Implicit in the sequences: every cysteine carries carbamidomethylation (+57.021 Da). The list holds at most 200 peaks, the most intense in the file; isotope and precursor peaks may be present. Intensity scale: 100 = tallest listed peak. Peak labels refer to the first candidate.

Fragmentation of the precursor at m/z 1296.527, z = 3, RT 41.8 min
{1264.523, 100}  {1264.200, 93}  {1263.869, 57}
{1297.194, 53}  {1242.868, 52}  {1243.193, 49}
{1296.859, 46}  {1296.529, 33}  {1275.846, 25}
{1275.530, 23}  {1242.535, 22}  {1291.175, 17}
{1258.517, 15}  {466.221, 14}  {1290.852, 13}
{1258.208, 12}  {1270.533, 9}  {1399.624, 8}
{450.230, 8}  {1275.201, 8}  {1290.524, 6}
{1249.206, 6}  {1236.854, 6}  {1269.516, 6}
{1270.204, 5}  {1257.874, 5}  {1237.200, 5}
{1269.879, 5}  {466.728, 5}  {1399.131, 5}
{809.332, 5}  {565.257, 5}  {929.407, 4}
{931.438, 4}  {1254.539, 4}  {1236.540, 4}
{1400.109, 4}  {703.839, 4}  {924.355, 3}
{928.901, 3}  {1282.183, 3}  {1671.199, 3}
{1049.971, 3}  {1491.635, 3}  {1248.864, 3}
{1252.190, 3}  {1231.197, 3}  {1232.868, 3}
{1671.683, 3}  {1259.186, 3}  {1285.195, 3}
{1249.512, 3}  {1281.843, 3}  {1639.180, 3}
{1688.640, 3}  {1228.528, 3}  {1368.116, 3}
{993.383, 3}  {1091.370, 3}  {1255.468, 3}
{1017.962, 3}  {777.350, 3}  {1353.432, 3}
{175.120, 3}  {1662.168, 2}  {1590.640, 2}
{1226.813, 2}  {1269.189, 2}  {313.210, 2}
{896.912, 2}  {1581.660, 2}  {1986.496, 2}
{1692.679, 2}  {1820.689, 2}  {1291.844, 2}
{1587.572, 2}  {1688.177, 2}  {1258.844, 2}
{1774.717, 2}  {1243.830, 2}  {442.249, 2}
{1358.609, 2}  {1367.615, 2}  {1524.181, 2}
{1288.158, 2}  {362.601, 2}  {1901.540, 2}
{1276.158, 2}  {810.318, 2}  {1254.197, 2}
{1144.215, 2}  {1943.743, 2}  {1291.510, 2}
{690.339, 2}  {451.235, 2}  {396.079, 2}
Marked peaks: 175.120 y1 | 450.230 y4 | 565.257 y5 | 809.332 y7 | 924.355 y8 | 1091.370 y9 | 1353.432 y11 | 1587.572 y13 | 313.210 b2 | 442.249 b3 | 931.438 b8 | 466.221 b8^2+ | 703.839 b13^2+ | 777.350 b14^2+ | 928.901 b17^2+ | 1049.971 b19^2+ | 1399.131 b25^2+ | 1662.168 b29^2+ | 993.383 y9-H3PO4 | 1255.468 y11-H3PO4 | 1590.640 y14-H3PO4 | 1820.689 y16-H3PO4 | 1263.869 precursor-H3PO4^3+ | 1275.201 precursor-CH4SO^3+ | 1290.524 precursor-H2O^3+ | 1296.529 precursor^3+ | 451.235 y4 13C | 929.407 b17^2+ 13C | 1264.200 precursor-H3PO4^3+ 13C | 1264.523 precursor-H3PO4^3+ 13C2 | 1275.530 precursor-CH4SO^3+ 13C | 1290.852 precursor-H2O^3+ 13C | 1296.859 precursor^3+ 13C | 1297.194 precursor^3+ 13C2 | 1399.624 b25^2+ 13C
Plausible peptides: {"RREPGGYDSSSTLM[Oxidation]SSELETTSFFDS[Phospho]DEDDSTSR": "99%"}
Modifications: oxidation on M14 and phosphorylation on S26; Matched intensity: 60%; Protein's organism: Homo sapiens; Measured neutral mass: 3886.559 Da; Order not fixed by the main ion series: P4-D8, S9-L13, S15-E17, L18-E19, S22-F23, F24-D25, E28-D29, S31-S33

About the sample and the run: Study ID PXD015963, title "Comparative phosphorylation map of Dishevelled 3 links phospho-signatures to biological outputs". The sample originates from Homo sapiens. Protease used: trypsin. MS/MS on LTQ Orbitrap Elite, fragmentation by HCD.